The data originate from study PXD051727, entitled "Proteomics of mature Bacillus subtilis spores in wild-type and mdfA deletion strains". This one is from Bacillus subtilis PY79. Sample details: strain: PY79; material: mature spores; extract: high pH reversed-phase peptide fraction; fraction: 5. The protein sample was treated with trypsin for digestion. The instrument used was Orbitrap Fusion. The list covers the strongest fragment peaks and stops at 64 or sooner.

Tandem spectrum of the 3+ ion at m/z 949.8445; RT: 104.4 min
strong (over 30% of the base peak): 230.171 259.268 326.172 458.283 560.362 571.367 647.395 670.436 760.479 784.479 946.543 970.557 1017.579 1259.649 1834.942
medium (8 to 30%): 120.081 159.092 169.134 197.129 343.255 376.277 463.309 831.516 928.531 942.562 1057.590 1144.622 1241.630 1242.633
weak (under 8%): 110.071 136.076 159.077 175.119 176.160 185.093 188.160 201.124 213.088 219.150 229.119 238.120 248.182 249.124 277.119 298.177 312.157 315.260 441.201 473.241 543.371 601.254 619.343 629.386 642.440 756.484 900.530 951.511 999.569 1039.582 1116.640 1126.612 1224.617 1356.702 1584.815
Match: [TMT6plex]-IDIVNWSSDPVEFVAN[Deamidated]ALSPSK[TMT6plex] - 99%
Modified residues: a TMT 6/10/11-plex tag on the N-terminus, deamidation on N16 and a TMT 6/10/11-plex tag on K22; Formula: C124[13C]8H205N27[15N]2O40; Precursor error: +0.3 ppm; Intensity explained: 82%; Bonds covered: 20 of 21; Stretches of unproven order: V11-E12
Ions assigned:
- y1+, 376.277
- y2+, 463.309
- y3+, 560.362
- y4+, 647.395
- y5+, 760.479
- y6+, 831.516
- y7+, 946.543
- y8+, 1017.579
- y9+, 1116.640
- b1+, 343.255
- b2+, 458.283
- b3+, 571.367
- b4+, 670.436
- b5+, 784.479
- b6+, 970.557
- b7+, 1057.590
- b8+, 1144.622
- b9+, 1259.649
- b10+, 1356.702
- b12+, 1584.815
- y4-H2O+, 629.386
- y7-H2O+, 928.531
- y8-H2O+, 999.569
- b7-H2O+, 1039.582
- b8-H2O+, 1126.612
- b9-H2O+, 1241.630
- b9-NH3+, 1242.633
- a1+, 315.260
- a3+, 543.371
- a4+, 642.440
- a5+, 756.484
- a6+, 942.562
- internal-PV-CO, 169.134
- internal-SP, 185.093
- internal-PV, 197.129
- internal-LS, 201.124
- internal-DP, 213.088
- internal-DI, 229.119
- internal-EF-CO, 249.124
- internal-EF, 277.119
- internal-LSP, 298.177
- internal-DPV, 312.157
- internal-PVE, 326.172
- internal-DPVE, 441.201
- internal-PVEF, 473.241
- imm(F), 120.081
- imm(W), 159.092
- whole tag, 230.171